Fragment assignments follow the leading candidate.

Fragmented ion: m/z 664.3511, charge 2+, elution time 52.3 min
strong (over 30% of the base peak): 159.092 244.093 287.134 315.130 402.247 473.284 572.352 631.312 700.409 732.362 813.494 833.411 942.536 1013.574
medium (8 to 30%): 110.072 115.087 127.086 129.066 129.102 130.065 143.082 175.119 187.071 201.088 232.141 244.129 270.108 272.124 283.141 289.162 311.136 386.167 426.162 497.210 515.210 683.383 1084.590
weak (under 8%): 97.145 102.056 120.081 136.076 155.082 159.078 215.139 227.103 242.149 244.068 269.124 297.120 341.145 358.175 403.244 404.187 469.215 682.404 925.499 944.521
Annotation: 175.12 y1; 232.14 y2; 402.25 y4; 473.28 y5; 572.35 y6; 700.41 y7; 813.49 y8; 942.54 y9; 1013.57 y10; 129.07 b2; 244.09 b3; 315.13 b4; 386.17 b5; 515.21 b6; 683.38 y7-NH3; 297.12 b4-H2O; 287.13 a4; 358.18 a5; 115.09 internal-AA-CO; 143.08 internal-AA; 159.08 internal-DA-CO; 187.07 internal-DA; 201.09 internal-AE; 242.15 internal-IQ; 272.12 internal-AAE; 102.06 imm E
Likeliest peptide: AGDAAEIQVAGLGR, probability 99%
PTMs: none
Elemental formula: C55H94N18O20
Calculated monoisotopic mass: 1326.6892 Da
Precursor mass error: -1.2 ppm
Matched intensity: 64%
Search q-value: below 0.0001
Order not shown by the fragments: A1-G2, G11-L12

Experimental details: Source species: Paracoccus denitrificans PD1222. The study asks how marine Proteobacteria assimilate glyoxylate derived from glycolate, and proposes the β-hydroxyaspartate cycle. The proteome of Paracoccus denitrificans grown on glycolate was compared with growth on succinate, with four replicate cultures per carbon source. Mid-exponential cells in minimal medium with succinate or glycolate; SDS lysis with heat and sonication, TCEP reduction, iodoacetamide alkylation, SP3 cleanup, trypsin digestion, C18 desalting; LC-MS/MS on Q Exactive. Sample details: strain: PD1222; material: cells; time: mid-exponential phase; extract: SDS lysate, tryptic peptides (SP3). For digestion, trypsin was used. The experiment used Q Exactive as its mass spectrometer.